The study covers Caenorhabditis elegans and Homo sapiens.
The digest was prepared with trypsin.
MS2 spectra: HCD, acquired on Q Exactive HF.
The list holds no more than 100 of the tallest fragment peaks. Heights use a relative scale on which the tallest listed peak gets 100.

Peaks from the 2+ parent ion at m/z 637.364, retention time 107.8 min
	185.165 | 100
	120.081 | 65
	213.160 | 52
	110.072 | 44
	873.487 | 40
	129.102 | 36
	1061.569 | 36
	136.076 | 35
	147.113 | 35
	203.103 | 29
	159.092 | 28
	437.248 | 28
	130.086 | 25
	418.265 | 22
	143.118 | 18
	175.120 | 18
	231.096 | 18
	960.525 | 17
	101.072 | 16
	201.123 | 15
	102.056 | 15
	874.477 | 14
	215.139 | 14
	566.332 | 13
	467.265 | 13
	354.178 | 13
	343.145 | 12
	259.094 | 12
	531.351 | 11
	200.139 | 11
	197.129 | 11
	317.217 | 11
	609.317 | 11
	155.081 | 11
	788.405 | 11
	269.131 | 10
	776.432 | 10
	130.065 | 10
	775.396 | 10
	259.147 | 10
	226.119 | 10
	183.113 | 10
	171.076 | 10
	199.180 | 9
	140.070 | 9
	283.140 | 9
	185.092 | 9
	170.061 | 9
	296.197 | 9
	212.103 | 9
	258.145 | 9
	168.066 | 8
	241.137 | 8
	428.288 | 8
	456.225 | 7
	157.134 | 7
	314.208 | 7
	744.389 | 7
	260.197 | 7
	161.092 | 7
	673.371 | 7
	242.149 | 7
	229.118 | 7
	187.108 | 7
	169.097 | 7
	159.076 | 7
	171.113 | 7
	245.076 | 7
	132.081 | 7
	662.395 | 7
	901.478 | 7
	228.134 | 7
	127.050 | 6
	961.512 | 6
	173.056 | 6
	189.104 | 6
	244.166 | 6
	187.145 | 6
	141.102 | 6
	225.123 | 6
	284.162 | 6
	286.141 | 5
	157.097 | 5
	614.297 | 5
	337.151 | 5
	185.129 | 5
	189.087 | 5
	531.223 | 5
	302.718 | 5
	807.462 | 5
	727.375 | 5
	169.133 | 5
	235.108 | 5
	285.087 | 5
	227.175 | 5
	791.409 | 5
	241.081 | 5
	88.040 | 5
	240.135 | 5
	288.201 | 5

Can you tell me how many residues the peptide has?
Length: 12 residues.

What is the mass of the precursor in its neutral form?
Neutral mass: 1272.713 Da; formula: (m/z − 1.00728) × 2.

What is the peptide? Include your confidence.
VLTSPNMITGLK (very strong)

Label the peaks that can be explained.
y1-H2O: 129.102
y1-NH3: 130.086
y1: 147.113
a2: 185.165
b2: 213.160
y2: 260.197
int(TSP): 286.141
b3-H2O: 296.197
b3: 314.208
y3: 317.217
int(PNM): 343.145
y4: 418.265
y8++: 437.248
int(PNMI): 456.225
y5: 531.351
int(PNMITG): 614.297
y6: 662.395
y7: 776.432
y8: 873.487
y9: 960.525
y10: 1061.569

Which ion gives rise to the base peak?
Assignment for m/z 185.165: a2, i.e. the first 2 residues (VL), charge 1+, minus CO.